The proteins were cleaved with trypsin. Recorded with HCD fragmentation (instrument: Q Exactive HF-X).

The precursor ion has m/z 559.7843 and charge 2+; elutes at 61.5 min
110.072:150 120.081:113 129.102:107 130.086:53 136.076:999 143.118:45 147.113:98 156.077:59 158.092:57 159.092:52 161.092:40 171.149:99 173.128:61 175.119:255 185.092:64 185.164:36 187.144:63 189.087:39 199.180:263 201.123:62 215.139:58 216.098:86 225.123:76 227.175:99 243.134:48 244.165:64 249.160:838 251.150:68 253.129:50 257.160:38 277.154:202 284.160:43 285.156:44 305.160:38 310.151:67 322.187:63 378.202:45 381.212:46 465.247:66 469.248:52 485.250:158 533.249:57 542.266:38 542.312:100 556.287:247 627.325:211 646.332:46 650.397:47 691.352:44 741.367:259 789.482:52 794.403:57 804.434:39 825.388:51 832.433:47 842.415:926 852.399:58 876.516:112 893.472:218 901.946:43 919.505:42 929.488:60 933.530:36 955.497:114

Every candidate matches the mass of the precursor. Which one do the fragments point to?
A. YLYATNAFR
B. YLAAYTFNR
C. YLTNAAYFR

C fits best.

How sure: secure, 99%
Annotated peaks: 120.081 (immonium F), 136.076 (immonium Y), 158.092 (y1-NH3), 175.119 (y1), 187.144 (LT-CO internal), 215.139 (LT internal), 216.098 (TN internal), 249.160 (a2), 277.154 (b2), 305.160 (y2-NH3), 322.187 (y2), 378.202 (b3), 469.248 (y8-H2O++), 485.250 (y3), 556.287 (y4), 627.325 (y5), 741.367 (y6), 825.388 (y7-NH3), 842.415 (y7), 955.497 (y8)